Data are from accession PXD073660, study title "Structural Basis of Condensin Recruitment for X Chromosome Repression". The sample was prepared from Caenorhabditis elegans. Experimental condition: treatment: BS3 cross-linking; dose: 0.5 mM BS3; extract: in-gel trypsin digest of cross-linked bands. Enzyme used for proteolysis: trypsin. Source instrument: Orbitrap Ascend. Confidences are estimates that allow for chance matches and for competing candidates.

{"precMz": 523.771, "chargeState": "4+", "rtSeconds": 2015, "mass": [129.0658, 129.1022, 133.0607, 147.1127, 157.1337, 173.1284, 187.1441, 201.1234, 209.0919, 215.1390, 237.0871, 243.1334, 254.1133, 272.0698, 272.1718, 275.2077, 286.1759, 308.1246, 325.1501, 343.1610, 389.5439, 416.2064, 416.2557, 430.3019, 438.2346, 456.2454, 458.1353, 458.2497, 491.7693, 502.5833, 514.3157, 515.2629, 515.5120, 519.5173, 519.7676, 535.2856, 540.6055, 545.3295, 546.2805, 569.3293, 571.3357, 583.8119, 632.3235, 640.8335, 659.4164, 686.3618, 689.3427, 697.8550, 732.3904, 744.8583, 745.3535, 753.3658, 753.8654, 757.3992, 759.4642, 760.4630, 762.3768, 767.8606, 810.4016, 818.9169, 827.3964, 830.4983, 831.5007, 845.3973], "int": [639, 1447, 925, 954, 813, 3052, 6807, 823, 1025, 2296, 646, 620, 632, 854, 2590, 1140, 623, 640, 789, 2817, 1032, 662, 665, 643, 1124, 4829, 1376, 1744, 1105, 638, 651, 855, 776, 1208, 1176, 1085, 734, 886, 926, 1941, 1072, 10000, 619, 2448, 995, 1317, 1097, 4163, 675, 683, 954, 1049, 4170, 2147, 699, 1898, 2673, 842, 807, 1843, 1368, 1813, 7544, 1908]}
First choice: [+42.0106]-QTAIIENNPSHLEQAEKK
Estimated probability: 85%
Modifications: acetylation on the N-terminus; Chemical formula: C89H146N26O32; Matched intensity: 52%; Bonds covered: 11 of 17; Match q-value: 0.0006; Protein: Chromosome condensation protein dpy-27 (dpy-27, P48996); Organism: Caenorhabditis elegans; Observed mass: 2091.055 Da
Matched peaks: 147.11 [y1 +K], 275.21 [y2 +K], 732.39 [y6], 491.77 [y8++ +HL], 535.29 [y9++ +S], 583.81 [y10++ +P], 389.54 [y10+++], 640.83 [y11++ +N], 697.86 [y12++ +N], 762.38 [y13++ +E], 818.92 [y14++ +I], 546.28 [y14+++], 343.16 [b3 +[+42.0106]-QTA], 456.25 [b4 +I], 569.33 [b5 +I], 129.10 [y1-H2O], 632.32 [y11-NH3++], 689.34 [y12-NH3++], 753.37 [y13-H2O++], 753.87 [y13-NH3++], 810.40 [y14-NH3++], 254.11 [b2-H2O], 325.15 [b3-H2O], 438.23 [b4-H2O], 519.52 [p-NH3++++], 215.14 [internal IE-CO], 243.13 [internal IE], 286.18 [internal TAI], 519.77 [p-NH3++++ M+1]